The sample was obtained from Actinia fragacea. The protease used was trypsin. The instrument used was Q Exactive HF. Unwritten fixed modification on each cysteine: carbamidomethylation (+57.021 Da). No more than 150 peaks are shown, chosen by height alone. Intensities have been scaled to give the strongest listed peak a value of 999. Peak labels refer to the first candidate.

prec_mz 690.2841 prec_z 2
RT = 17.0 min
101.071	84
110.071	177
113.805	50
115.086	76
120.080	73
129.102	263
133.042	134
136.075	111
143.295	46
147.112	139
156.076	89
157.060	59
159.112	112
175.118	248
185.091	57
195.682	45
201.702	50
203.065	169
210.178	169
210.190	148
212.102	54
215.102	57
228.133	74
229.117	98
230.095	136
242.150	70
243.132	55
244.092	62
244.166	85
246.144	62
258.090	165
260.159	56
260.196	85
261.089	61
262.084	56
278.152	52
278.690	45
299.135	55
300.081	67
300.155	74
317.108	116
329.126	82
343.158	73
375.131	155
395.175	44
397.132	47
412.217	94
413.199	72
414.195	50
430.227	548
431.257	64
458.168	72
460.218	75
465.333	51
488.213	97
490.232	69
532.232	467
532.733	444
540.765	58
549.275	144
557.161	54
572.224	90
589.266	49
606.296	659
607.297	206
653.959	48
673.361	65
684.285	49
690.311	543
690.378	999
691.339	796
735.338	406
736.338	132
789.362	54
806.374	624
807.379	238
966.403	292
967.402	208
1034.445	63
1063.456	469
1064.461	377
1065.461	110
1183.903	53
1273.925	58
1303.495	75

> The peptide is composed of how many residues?
12 residues in total.

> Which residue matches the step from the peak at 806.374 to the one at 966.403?
The match is cysteine (C) with carbamidomethylation: gap 160.029, residue mass 160.031.

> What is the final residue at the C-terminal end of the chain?
Arginine, written R.

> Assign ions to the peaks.
  175.118 y1 +R
  549.275 y4 +PNY
  606.296 y5 +G
  735.338 y6 +E
  806.374 y7 +A
  966.403 y8 +C
  1063.456 y9 +P
  532.232 y9^2
  203.065 b2 +SD
  317.108 b3 +N
  589.266 y5-NH3
  395.175 y7-NH3^2
  300.081 b3-NH3
  397.132 b4-NH3
  557.161 b5-NH3
  212.102 internal-NP
  230.095 internal-PC-CO
  258.090 internal-PC
  329.126 internal-PCA
  458.168 internal-PCAE
  133.042 C(cam) immonium
  136.075 Y immonium
  532.733 y9^2 13C
  607.297 y5 13C
  736.338 y6 13C
  807.379 y7 13C
  967.402 y8 13C
  1064.461 y9 13C
  1065.461 y9 13C2

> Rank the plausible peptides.
SDNPCAEGPNYR, 99%

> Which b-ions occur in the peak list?
b2 and b3.

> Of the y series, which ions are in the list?
y1, y4, y5, y6, y7, y8 and y9.